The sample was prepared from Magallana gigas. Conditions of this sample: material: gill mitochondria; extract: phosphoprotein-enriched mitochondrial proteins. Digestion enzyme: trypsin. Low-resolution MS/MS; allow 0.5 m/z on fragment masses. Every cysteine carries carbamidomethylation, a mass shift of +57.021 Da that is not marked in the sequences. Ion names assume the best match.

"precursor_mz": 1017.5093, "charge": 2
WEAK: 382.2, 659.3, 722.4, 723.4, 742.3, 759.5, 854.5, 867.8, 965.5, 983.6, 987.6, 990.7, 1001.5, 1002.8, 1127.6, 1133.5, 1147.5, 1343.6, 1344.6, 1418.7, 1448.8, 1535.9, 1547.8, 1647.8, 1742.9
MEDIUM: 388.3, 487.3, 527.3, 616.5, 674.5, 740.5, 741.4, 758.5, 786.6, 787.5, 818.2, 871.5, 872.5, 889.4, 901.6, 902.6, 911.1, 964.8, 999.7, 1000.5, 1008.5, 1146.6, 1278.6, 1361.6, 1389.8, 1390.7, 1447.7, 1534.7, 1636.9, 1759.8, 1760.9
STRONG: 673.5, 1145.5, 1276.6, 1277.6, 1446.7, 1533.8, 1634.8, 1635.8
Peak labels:
388.3 y4+
487.3 y5+
616.5 y6+
673.5 y7+
786.6 y8+
901.6 y9+
1145.5 y11+
1276.6 y12+
1389.8 y13+
1446.7 y14+
1533.8 y15+
1634.8 y16+
818.2 y16++
911.1 y18++
758.5 b8+
889.4 b9+
1133.5 b11+
1361.6 b13+
1418.7 b14+
1547.8 b15+
1759.8 b17+
1127.6 y11-H2O+
382.2 b4-H2O+
740.5 b8-H2O+
871.5 b9-H2O+
1343.6 b13-H2O+
1344.6 b13-NH3+
1742.9 b17-NH3+
1008.5 precursor-H2O++
674.5 y7+ isotope
759.5 b8+ isotope
787.5 y8+ isotope
1146.6 y11+ isotope
1277.6 y12+ isotope
1390.7 y13+ isotope
1447.7 y14+ isotope
1534.7 y15+ isotope
1635.8 y16+ isotope
1760.9 b17+ isotope
Interpretation: VNSVTSGLMEDDLGEVLGAK, probability 99%
PTMs: none | Molecular formula: C85H144N22O33S | Monoisotopic mass: 2032.9987 Da | Precursor error: +2.6 ppm | Bond coverage: 14 of 19 | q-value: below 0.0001 | Precursor neutral mass: 2033.004 Da